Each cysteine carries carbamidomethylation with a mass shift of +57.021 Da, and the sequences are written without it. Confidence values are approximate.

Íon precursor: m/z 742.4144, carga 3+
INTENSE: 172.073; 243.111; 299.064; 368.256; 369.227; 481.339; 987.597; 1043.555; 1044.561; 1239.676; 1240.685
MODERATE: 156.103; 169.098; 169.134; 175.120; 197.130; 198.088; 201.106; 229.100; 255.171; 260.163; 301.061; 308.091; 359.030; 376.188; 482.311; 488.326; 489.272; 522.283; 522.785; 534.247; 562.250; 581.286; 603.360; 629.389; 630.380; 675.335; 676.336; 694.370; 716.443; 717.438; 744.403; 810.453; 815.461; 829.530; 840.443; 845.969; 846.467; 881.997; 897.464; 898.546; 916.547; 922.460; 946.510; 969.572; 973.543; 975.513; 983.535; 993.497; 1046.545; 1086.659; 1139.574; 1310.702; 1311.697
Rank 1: KVFLDLLSAVANNPHAAFGLQ
Match probability: 0.99
Mods: none
Molecular formula: C103H161N27O28
Calculated monoisotopic mass: 2224.2004 Da
Cleavages seen: 11 of 20
Cleavage: one end was not made by the enzyme
Order not fixed by the main ion series: K1-L4, A11-N13, P14-H15, A17-G19, L20-Q21
Fragment ions:
260.163: y2
488.326: b4
603.360: b5
716.443: b6
810.453: b15++
829.530: b7
840.443: y8
845.969: b16++
846.467: b16++ iso1
898.546: b8-H2O
916.547: b8
946.510: b18-NH3++
969.572: b9-H2O
983.535: b19++
987.597: b9
1086.659: b10
1139.574: y11

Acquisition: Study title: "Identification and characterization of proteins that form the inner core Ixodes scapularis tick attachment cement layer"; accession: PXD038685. The study covers Ixodes scapularis and Oryctolagus cuniculus. Experimental condition: extract: urea protein extract, trypsin digest. Protein cleavage by trypsin. Mass spectrometer used: Q Exactive HF.